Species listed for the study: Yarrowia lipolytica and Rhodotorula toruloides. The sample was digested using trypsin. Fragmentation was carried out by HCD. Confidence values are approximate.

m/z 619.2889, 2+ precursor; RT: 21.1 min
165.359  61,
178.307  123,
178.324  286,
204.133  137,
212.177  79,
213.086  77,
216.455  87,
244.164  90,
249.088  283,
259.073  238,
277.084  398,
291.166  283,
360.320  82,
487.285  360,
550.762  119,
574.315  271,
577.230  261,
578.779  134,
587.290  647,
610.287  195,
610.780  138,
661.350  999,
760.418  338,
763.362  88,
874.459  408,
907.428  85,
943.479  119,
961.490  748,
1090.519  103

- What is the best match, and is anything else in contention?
  M(+15.99)ESNVSSPVSGK (99%)

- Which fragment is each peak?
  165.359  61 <none>,
178.307  123 <none>,
178.324  286 <none>,
204.133  137 <y2>,
212.177  79 <none>,
213.086  77 <b2-CH4SO>,
216.455  87 <none>,
244.164  90 <none>,
249.088  283 <a2>,
259.073  238 <b2-H2O>,
277.084  398 <b2>,
291.166  283 <y3>,
360.320  82 <none>,
487.285  360 <y5>,
550.762  119 <none>,
574.315  271 <y6>,
577.230  261 <b5>,
578.779  134 <none>,
587.290  647 <parent-CH4SO++>,
610.287  195 <parent-H2O++>,
610.780  138 <parent-NH3++>,
661.350  999 <y7>,
760.418  338 <y8>,
763.362  88 <none>,
874.459  408 <y9>,
907.428  85 <none>,
943.479  119 <y10-H2O>,
961.490  748 <y10>,
1090.519  103 <y11>

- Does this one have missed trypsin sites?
  Zero.